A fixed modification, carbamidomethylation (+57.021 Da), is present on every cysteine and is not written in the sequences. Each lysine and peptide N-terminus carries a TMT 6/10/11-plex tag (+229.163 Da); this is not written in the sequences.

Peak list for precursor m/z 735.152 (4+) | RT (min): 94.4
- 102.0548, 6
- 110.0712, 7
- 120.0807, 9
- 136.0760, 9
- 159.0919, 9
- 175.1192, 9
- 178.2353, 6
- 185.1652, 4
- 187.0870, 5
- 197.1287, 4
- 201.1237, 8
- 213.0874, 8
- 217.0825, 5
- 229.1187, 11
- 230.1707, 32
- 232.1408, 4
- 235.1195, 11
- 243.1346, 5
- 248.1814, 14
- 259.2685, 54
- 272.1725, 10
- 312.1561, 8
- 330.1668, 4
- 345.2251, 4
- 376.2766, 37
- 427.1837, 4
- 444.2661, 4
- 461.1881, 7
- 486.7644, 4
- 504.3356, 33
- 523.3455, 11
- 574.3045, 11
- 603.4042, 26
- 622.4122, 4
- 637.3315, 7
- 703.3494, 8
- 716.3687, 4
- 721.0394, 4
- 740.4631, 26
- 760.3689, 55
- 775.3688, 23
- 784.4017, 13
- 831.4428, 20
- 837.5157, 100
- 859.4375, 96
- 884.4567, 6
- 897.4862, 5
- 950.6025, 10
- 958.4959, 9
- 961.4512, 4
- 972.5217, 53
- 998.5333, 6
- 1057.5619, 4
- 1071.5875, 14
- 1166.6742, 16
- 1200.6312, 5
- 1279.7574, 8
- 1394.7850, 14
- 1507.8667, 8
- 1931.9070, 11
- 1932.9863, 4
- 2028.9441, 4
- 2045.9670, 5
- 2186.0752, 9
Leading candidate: QTDEGVIVETEIDLSELPHVQK
ID confidence: 99%
Theoretical neutral mass: 2936.5748 Da | Explained intensity: 68% | Cleavages seen: 17 of 21 | Protein match: Aldose 1-epimerase (galM, P39840) | Residues: 116-137 | Taxon: Bacillus subtilis | Precursor neutral mass: 2936.579 Da | Order not fixed by the main ion series: Q1-D3, T10-E11, S15-E16
Peaks accounted for: [(376.2766, "y1"), (504.3356, "y2"), (603.4042, "y3"), (740.4631, "y4"), (837.5157, "y5"), (950.6025, "y6"), (1166.6742, "y8"), (1279.7574, "y9"), (1394.7850, "y10"), (1507.8667, "y11"), (574.3045, "b3"), (703.3494, "b4"), (760.3689, "b5"), (859.4375, "b6"), (972.5217, "b7"), (1071.5875, "b8"), (1200.6312, "b9"), (831.4428, "a6"), (201.1237, "internal-LS"), (217.0825, "internal-TD"), (229.1187, "internal-VE"), (235.1195, "internal-PH"), (243.1346, "internal-EI"), (312.1561, "internal-VET-H2O"), (330.1668, "internal-VET"), (102.0548, "imm(E)"), (110.0712, "imm(H)"), (230.1707, "whole tag")]
Probably co-isolated: VDESDWNETLFYELGR (3+, m/z 734.69): y1 175.1192, y2 232.1408, y3 345.2251, b2 444.2661, y5 637.3315, b5 775.3688, y6 784.4017, y7 897.4862, b6 961.4512, y8 998.5333

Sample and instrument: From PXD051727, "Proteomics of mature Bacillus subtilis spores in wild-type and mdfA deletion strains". The sample originates from Bacillus subtilis PY79. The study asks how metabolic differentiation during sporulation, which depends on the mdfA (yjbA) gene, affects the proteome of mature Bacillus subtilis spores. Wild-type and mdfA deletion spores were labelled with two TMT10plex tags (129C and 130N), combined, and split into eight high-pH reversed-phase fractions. Sample details: strain: PY79; material: mature spores; extract: high pH reversed-phase peptide fraction; fraction: 2. The digestion used trypsin. Measurements were performed with Orbitrap Fusion as the instrument.